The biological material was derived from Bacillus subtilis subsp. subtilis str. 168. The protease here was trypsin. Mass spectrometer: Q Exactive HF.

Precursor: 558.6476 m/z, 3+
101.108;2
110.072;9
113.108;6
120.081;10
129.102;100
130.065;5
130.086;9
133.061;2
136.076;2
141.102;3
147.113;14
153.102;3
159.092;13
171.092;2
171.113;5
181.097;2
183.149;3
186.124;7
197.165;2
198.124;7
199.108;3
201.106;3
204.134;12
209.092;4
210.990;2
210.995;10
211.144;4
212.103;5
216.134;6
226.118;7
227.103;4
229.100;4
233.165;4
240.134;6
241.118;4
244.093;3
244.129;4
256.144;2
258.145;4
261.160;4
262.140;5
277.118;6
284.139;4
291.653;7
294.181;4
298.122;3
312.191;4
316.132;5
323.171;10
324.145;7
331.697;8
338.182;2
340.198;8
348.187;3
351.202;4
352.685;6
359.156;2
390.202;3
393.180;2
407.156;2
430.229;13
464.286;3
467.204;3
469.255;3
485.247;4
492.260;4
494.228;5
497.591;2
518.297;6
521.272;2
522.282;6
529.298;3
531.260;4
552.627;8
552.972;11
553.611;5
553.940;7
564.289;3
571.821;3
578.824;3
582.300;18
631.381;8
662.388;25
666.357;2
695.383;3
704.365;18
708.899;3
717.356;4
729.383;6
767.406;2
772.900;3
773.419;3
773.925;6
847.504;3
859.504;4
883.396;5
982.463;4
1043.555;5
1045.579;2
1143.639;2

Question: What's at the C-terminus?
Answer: K, lysine.

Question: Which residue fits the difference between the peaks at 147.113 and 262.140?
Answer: A gap of 115.027 fits aspartate (D), residue mass 115.027.

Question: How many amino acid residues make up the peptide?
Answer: Residue count: 14.

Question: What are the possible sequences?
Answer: KEFLLPNKPLTMDK (confident, 99%)

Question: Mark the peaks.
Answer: {"147.113": "y1", "262.140": "y2", "393.180": "y3", "494.228": "y4", "704.365": "y6", "352.685": "y6^2+", "1043.555": "y9", "522.282": "y9^2+", "578.824": "y10^2+", "708.899": "y12^2+", "773.419": "y13^2+", "258.145": "b2", "518.297": "b4", "631.381": "b5", "129.102": "y1-H2O", "130.086": "y1-NH3", "244.129": "y2-H2O", "240.134": "b2-H2O", "241.118": "b2-NH3", "101.108": "a1", "552.972": "parent-NH3^3+", "294.181": "PLT-H2O internal", "312.191": "PLT internal", "340.198": "PNK internal", "390.202": "EFL internal", "120.081": "immonium F", "773.925": "y13^2+ iso1"}